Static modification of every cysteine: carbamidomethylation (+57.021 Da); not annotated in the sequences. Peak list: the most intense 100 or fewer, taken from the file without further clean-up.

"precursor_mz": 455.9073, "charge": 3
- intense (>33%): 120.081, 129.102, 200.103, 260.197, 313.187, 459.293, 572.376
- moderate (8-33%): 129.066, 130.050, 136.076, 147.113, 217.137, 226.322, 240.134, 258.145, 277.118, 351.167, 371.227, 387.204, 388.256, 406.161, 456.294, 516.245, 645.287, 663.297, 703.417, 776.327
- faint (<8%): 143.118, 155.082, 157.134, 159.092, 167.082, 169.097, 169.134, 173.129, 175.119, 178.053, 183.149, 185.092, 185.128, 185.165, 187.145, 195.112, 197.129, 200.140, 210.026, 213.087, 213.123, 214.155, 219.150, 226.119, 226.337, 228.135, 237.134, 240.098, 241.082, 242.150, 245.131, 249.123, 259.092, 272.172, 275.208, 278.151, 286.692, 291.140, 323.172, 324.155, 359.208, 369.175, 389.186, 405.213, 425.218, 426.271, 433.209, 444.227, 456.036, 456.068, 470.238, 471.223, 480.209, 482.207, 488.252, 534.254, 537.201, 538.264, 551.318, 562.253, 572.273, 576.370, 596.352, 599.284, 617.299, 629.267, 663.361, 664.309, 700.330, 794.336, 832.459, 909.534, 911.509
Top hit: EKFEEMIAQIK
Match probability: 99%
Monoisotopic mass: 1364.7010 Da
Mass error: -0.7 ppm
Cleavages seen: 9 of 10
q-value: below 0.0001
From protein: T-complex protein 1 subunit epsilon (Cct5, Q68FQ0)
Taxon: Rattus norvegicus
Neutral mass: 1364.700 Da
Order not shown by the fragments: E1-K2
Fragment annotation: 147.113 y(1), 260.197 y(2), 388.256 y(3), 459.293 y(4), 572.376 y(5), 286.692 y(5)++, 703.417 y(6), 832.459 y(7), 258.145 b(2), 405.213 b(3), 534.254 b(4), 663.297 b(5), 794.336 b(6), 129.102 y(1)-H2O, 371.227 y(3)-NH3, 240.134 b(2)-H2O, 387.204 b(3)-H2O, 516.245 b(4)-H2O, 645.287 b(5)-H2O, 776.327 b(6)-H2O, 157.134 internal IA-CO, 185.128 internal IA, 200.103 internal AQ, 214.155 internal QI-CO, 217.137 internal MI-CO, 241.082 internal EE-H2O, 242.150 internal QI, 245.131 internal MI, 249.123 internal FE-CO, 259.092 internal EE, 277.118 internal FE, 313.187 internal IAQ, 406.161 internal FEE, 426.271 internal IAQI, 444.227 internal MIAQ, 537.201 internal FEEM, 120.081 F immonium

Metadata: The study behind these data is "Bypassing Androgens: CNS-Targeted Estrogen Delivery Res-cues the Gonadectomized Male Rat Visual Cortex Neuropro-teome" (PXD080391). The biological material was derived from Rattus norvegicus. Peptides were produced with trypsin as the protease. Mass spectrometer used: Orbitrap Exploris 480.